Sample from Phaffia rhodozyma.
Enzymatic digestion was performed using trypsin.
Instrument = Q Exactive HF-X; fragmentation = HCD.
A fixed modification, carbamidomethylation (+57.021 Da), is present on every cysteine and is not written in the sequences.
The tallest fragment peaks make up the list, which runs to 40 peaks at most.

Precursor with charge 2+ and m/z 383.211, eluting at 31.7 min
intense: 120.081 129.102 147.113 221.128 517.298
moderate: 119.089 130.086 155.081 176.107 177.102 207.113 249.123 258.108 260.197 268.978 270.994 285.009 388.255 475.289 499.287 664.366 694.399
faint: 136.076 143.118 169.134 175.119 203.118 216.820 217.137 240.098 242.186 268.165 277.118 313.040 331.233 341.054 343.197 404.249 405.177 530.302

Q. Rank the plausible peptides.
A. TFEGALK
How sure: firm, 99%

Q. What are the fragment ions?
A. 147.113 = y1, 260.197 = y2, 331.233 = y3, 388.255 = y4, 517.298 = y5, 664.366 = y6, 249.123 = b2, 129.102 = y1-18, 130.086 = y1-17, 242.186 = y2-18, 499.287 = y5-18, 221.128 = a2, 240.098 = internal EGA-18, 258.108 = internal EGA, 277.118 = internal FE, 405.177 = internal FEGA, 120.081 = imm(F)